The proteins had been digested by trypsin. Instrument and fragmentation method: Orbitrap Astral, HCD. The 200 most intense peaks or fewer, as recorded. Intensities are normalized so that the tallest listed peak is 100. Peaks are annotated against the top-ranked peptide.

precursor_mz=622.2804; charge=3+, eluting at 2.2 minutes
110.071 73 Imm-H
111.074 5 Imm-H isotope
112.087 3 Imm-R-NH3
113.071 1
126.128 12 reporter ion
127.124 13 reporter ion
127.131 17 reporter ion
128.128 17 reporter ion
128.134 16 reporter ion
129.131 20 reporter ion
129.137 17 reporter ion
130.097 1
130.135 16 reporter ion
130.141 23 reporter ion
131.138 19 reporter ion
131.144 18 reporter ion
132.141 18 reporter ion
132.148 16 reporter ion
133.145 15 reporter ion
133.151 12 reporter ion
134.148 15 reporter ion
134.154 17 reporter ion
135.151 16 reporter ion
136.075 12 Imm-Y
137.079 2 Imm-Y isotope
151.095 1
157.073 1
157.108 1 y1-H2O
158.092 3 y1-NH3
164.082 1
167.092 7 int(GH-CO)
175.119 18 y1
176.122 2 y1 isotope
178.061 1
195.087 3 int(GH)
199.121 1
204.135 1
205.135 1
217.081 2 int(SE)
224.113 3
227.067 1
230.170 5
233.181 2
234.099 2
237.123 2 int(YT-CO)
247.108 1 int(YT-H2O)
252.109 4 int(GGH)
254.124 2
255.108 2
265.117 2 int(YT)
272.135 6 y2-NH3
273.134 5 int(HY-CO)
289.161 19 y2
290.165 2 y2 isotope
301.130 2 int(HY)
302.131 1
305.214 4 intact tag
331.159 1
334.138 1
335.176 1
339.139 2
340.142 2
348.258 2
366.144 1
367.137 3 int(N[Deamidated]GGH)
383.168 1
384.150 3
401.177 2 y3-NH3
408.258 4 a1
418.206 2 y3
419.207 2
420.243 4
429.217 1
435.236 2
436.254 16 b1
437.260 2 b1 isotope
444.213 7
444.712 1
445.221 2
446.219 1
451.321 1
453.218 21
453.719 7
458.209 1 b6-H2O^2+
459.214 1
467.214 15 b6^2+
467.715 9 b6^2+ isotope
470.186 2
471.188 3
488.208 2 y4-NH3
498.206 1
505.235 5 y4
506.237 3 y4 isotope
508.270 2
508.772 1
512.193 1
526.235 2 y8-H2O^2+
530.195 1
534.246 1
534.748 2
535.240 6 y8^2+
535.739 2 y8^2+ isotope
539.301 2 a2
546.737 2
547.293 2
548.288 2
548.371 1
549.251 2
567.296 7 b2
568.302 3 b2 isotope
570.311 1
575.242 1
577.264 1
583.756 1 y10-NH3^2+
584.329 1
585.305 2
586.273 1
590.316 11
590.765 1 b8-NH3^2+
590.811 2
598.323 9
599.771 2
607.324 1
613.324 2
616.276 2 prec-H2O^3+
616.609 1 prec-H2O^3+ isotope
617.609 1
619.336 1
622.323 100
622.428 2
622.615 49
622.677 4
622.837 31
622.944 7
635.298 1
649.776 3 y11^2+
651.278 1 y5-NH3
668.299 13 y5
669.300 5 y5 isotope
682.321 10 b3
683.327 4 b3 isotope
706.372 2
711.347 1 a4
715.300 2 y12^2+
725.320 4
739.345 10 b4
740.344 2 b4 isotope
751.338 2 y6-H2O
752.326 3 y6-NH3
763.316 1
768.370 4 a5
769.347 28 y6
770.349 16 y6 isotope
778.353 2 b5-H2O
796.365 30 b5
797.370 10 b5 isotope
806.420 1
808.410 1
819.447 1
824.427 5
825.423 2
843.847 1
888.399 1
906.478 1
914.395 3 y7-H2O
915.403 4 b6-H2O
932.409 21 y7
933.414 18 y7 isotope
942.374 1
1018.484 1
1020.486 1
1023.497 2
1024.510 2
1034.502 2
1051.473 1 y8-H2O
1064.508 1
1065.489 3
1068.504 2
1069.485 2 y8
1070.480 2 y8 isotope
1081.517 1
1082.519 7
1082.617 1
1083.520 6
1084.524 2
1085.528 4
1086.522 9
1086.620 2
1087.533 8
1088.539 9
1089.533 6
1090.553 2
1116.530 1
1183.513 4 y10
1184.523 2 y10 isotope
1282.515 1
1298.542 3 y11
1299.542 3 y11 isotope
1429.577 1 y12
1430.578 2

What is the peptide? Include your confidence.
[TMTpro]-MMN[Deamidated]GGHYTYSENR
Estimated probability: 0.99
Other possibilities: none close

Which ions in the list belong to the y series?
y1, y2, y3, y4, y5, y6, y7, y8, y10, y11 and y12.